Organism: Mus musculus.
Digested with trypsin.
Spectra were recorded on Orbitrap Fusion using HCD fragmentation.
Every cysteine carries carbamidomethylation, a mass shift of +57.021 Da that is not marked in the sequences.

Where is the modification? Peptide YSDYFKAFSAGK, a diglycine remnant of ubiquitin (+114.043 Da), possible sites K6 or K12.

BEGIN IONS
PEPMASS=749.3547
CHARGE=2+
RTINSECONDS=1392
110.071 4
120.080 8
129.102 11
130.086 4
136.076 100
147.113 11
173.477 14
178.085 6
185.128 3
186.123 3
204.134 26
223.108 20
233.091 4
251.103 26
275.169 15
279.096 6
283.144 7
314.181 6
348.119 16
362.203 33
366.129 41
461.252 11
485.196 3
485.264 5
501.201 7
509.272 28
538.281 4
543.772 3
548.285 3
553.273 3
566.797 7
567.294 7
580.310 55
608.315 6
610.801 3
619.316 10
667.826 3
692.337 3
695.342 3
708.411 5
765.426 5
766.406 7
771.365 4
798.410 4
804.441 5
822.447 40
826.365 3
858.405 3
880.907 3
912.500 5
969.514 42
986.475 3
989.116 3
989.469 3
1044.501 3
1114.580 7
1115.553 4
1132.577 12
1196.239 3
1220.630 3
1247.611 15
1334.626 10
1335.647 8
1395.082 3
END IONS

Site assignment: K6 (YSDYFK[GG]AFSAGK). Putting the modification on K6 matches y4 at 362.203, y5 at 509.272 and y6 at 580.310; putting it on K12 does not.

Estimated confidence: 0.99
Fragment annotation:
147.11: y1
204.13: y2
275.17: y3
362.20: y4
509.27: y5
580.31: y6
822.45: y7
969.51: y8
485.26: y8(2+)
1132.58: y9
566.80: y9(2+)
1247.61: y10
1334.63: y11
667.83: y11(2+)
251.10: b2
366.13: b3
129.10: y1-H2O
130.09: y1-NH3
186.12: y2-H2O
804.44: y7-H2O
1114.58: y9-H2O
1115.55: y9-NH3
233.09: b2-H2O
348.12: b3-H2O
223.11: a2
279.10: int(DY)
314.18: int(K[GG]A)
461.25: int(FK[GG]A)
548.29: int(K[GG]AFS)
553.27: int(YFK[GG])
608.32: int(FK[GG]AF)
120.08: imm(F)
136.08: imm(Y)
567.29: y9(2+) isotope